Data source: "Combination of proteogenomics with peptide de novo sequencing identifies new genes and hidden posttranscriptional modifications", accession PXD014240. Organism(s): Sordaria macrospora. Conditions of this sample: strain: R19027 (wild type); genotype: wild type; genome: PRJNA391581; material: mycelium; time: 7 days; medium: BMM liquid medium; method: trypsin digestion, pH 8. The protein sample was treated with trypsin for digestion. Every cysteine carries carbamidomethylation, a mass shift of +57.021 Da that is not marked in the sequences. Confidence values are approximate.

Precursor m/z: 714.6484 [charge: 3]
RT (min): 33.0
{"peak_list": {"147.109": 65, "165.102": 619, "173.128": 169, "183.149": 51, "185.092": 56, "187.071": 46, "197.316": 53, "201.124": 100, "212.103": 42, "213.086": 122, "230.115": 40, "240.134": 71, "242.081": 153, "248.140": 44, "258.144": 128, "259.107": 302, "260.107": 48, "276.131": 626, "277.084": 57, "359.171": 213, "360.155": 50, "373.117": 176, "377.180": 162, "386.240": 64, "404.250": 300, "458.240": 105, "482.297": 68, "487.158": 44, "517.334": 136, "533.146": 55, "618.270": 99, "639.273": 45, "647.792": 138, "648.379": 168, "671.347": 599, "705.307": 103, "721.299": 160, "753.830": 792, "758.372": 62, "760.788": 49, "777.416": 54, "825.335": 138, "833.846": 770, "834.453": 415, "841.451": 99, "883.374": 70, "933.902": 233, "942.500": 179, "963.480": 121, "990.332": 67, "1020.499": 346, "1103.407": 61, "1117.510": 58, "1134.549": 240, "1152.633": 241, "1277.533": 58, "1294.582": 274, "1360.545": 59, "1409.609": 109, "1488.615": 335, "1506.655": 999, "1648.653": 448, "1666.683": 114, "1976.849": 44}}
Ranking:
1) FQTVCPDCNGEGEMIKEK (0.99)
PTMs: only the fixed ones
Precursor mass error: +0.3 ppm
From protein: Mitochondrial protein import protein MAS5 (SMACR_00364, A0A8S8ZR98)
Species: Sordaria macrospora
Residues whose order the peaks leave open: F1-Q2, E17-K18
Assignments: [(173.128, "internal TV-CO"), (185.092, "internal PD-CO"), (187.071, "internal GE"), (201.124, "internal TV"), (212.103, "internal QT-H2O"), (213.086, "internal PD"), (230.115, "internal QT"), (248.140, "a2"), (258.144, "y2-H2O"), (259.107, "b2-NH3"), (260.107, "internal VC"), (276.131, "b2"), (359.171, "b3-H2O"), (360.155, "b3-NH3"), (373.117, "internal CPD"), (377.180, "b3"), (386.240, "y3-H2O"), (404.250, "y3"), (458.240, "b4-H2O"), (487.158, "internal PDCN"), (517.334, "y4"), (533.146, "internal CPDC"), (618.270, "b5-H2O"), (639.273, "y11-NH3 2+"), (647.792, "y11 2+"), (648.379, "y5"), (705.307, "y12 2+"), (753.830, "y13 2+"), (777.416, "y6"), (825.335, "y14-NH3 2+"), (833.846, "y14 2+"), (834.453, "y7"), (883.374, "y15 2+"), (933.902, "b16 2+"), (963.480, "y8"), (1020.499, "y9"), (1117.510, "y10-NH3"), (1134.549, "y10"), (1277.533, "y11-NH3"), (1294.582, "y11"), (1409.609, "y12"), (1506.655, "y13"), (1648.653, "y14-H2O"), (1666.683, "y14"), (1976.849, "y17-H2O")]